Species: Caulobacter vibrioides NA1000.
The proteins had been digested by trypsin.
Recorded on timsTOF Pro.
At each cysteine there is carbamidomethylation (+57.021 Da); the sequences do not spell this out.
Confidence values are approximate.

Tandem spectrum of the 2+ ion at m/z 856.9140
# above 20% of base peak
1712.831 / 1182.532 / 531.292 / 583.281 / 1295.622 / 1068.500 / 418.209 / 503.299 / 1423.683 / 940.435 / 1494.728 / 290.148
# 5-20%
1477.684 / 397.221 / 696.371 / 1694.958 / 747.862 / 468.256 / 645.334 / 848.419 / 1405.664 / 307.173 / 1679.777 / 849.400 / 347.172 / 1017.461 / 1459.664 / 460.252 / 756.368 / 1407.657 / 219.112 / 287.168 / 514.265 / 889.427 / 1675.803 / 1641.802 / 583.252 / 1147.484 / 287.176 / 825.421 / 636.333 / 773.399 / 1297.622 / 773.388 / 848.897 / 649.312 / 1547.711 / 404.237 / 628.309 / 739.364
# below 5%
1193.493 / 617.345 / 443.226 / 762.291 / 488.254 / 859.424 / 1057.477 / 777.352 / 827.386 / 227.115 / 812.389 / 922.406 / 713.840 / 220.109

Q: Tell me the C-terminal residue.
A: A, alanine.

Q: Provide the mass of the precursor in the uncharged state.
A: First m/z − 1.00728, then × 2: 1711.813 Da.

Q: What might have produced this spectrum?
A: AFAQLNQDEIDAGLHA
Confidence: 0.99

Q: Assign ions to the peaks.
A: 219.11 -> b(2), 227.12 -> y(2), 290.15 -> b(3), 347.17 -> internal-FAQ, 397.22 -> y(4), 418.21 -> b(4), 460.25 -> internal-FAQL, 468.26 -> y(5), 503.30 -> a(5), 514.27 -> b(5)-NH3, 531.29 -> b(5), 583.25 -> y(11)-NH3++, 583.28 -> y(6), 628.31 -> b(6)-NH3, 645.33 -> b(6), 696.37 -> y(7), 739.36 -> y(14)-NH3++, 747.86 -> y(14)++, 756.37 -> b(7)-NH3, 773.40 -> b(7), 812.39 -> b(15)++, 825.42 -> y(8), 940.44 -> y(9), 1017.46 -> b(9), 1068.50 -> y(10), 1182.53 -> y(11), 1295.62 -> y(12), 1405.66 -> y(13)-H2O, 1423.68 -> y(13), 1477.68 -> y(14)-NH3, 1494.73 -> y(14), 1641.80 -> y(15), 1712.83 -> parent

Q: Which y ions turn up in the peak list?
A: y2, y4, y5, y6, y7, y8, y9, y10, y11, y12, y13, y14 and y15.

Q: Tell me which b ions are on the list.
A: b2, b3, b4, b5, b6, b7, b9 and b15.